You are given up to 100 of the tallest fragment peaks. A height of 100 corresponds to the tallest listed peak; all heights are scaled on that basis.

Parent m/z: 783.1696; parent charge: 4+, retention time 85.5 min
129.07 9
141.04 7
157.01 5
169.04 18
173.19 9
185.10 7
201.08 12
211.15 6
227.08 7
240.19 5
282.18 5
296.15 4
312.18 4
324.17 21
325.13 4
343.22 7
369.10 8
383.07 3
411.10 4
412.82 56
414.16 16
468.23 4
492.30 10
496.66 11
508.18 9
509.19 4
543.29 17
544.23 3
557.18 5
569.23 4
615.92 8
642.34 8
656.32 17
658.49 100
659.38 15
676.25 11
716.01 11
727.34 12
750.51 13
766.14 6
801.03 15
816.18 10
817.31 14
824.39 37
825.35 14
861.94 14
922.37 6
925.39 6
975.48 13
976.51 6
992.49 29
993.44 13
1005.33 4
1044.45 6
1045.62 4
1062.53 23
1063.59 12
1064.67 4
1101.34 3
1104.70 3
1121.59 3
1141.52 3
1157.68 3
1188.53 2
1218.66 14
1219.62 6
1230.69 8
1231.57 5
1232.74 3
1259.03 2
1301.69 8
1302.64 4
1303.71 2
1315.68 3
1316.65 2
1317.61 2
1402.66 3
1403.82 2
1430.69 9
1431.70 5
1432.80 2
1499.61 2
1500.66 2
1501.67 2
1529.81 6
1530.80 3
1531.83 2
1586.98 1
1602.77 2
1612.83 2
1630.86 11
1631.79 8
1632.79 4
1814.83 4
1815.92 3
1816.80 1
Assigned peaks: 157.01 -> y1-18 | 173.19 -> a2 | 201.08 -> b2 | 296.15 -> b3-18 | 343.22 -> y3 | 412.82 -> y8^2+ | 414.16 -> y4 | 496.66 -> y10^2+ | 543.29 -> y5 | 544.23 -> y5 iso1 | 557.18 -> b5 | 615.92 -> b12^2+ | 642.34 -> a6 or b13-18^2+ | 656.32 -> y6 | 658.49 -> y13^2+ | 716.01 -> b14^2+ | 727.34 -> y7 | 750.51 -> y15^2+ | 801.03 -> y16^2+ | 816.18 -> b16^2+ | 817.31 -> b7 | 824.39 -> y8 | 825.35 -> y8 iso1 | 975.48 -> b9 | 976.51 -> b9 iso1 | 992.49 -> y10 | 993.44 -> y10 iso1 | 1044.45 -> b10-18 | 1045.62 -> b10-18 iso1 | 1062.53 -> b10 | 1063.59 -> b10 iso1 | 1121.59 -> y11 | 1141.52 -> b11-18 | 1218.66 -> y12 | 1219.62 -> y12 iso1 | 1301.69 -> b13 | 1302.64 -> b13 iso1 | 1315.68 -> y13 | 1316.65 -> y13 iso1 | 1402.66 -> y14 | 1403.82 -> y14 iso1 | 1430.69 -> b14 | 1431.70 -> b14 iso1 | 1499.61 -> y15 | 1500.66 -> y15 iso1 | 1529.81 -> b15 | 1530.80 -> b15 iso1 | 1612.83 -> b16-18 | 1630.86 -> b16 | 1631.79 -> b16 iso1 | 1814.83 -> b18 | 1815.92 -> b18 iso1
Putative peptide: SIISRLFGTSPAAEVTPSPPEPAPALEAPAR
P(correct): 99%
Formula: C140H225N37O44 | Monoisotopic mass: 3128.6506 Da | Precursor mass error: -0.4 ppm | Cleavages seen: 21 of 30 | Protein match: Rab-like protein 6 (Rabl6, Q5U3K5) | Location: 368-398 | Neutral mass: 3128.649 Da | Order taken from the database: S1-I2, I3-R5, L6-F7, G8-T9, P11-A12, P22-A23, P29-R31

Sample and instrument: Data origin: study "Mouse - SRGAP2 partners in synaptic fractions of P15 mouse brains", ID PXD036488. Sampled organism(s): Mus musculus. The sample: strain: Swiss; material: brain synaptic membrane fraction; time: postnatal day 15; extract: co-immunoprecipitation, on-bead tryptic digest. Protease for the digest: trypsin. Which instrument and fragmentation? Orbitrap Fusion and HCD. Fragment m/z values are accurate only to about 0.5.